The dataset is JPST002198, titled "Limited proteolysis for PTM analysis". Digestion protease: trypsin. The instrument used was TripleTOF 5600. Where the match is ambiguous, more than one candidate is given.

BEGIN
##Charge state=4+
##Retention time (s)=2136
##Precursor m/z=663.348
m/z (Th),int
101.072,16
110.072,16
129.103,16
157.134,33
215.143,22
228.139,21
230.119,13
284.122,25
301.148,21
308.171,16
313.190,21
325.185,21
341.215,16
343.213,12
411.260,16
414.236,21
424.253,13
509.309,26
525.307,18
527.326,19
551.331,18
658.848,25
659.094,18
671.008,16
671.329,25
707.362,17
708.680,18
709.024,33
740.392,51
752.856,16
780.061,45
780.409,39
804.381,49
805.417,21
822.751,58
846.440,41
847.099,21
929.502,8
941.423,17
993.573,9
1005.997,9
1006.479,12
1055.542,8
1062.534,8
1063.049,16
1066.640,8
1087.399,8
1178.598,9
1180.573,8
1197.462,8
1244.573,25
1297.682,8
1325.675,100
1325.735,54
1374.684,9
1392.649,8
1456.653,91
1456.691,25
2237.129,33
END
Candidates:
* IAQTLLNLAKQPDAMTHPDGM(ox)QIK, probability 90%
Theoretical neutral mass: 2649.3618 Da
Share of listed intensity explained: 52%
Cleavages seen: 9 of 23
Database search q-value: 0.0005
Source protein: cAMP-activated global transcriptional regulator CRP (crp, P0ACK0)
Order not shown by the fragments: N7-Q11, P12-D13, A14-H17, P18-K24
Annotated peaks:
1456.653	y13
822.751	y22+++
740.392	y7-CH4SO
804.381	y7
780.061	y21+++
846.440	y23+++
157.134	a2
2237.129	y20
509.309	b5-H2O
284.122	int. PDA
658.848	precursor-H2O++++
1244.573	y11
313.190	b3
414.236	b4
527.326	b5
659.094	precursor-NH3++++
708.680	y19+++
101.072	Imm-Q
110.072	Imm-H
129.103	y1-H2O
341.215	int. LLN
671.008	y18+++
1005.997	y18++
1062.534	y19++
1180.573	y11-CH4SO
1392.649	y13-CH4SO